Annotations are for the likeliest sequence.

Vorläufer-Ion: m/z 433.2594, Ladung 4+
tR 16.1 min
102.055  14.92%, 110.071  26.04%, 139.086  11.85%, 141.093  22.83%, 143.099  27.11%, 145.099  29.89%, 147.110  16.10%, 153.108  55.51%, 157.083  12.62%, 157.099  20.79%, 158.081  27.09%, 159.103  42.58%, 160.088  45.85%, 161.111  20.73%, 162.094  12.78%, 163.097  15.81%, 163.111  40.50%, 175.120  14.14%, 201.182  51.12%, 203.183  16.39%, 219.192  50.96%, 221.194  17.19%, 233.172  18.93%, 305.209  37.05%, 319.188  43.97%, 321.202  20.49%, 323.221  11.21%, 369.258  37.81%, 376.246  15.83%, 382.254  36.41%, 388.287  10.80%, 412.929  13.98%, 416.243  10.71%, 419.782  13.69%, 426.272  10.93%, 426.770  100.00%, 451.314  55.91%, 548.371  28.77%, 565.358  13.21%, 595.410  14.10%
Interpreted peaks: immonium E (102.06), b1 2+ (369.26), b2 2+ (426.77), y1 (451.31), y2 (565.36)
Candidate: [iTRAQ8plex]-K[iTRAQ8plex]DPSENK[iTRAQ8plex], 0.95
Modified residues: an iTRAQ 8-plex tag on the N-terminus, an iTRAQ 8-plex tag on K1 and an iTRAQ 8-plex tag on K7
Monoisotopic mass: 1729.0138 Da
Share of listed intensity explained: 20%
Precursor neutral mass: 1729.008 Da
Order taken from the database: P3-E5

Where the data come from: Organism(s): Penaeus vannamei. Recorded for this sample: material: hepatopancreas; treatment: white spot syndrome virus infection; time: 12 h post infection. Digestion: trypsin. Acquired on Q Exactive HF.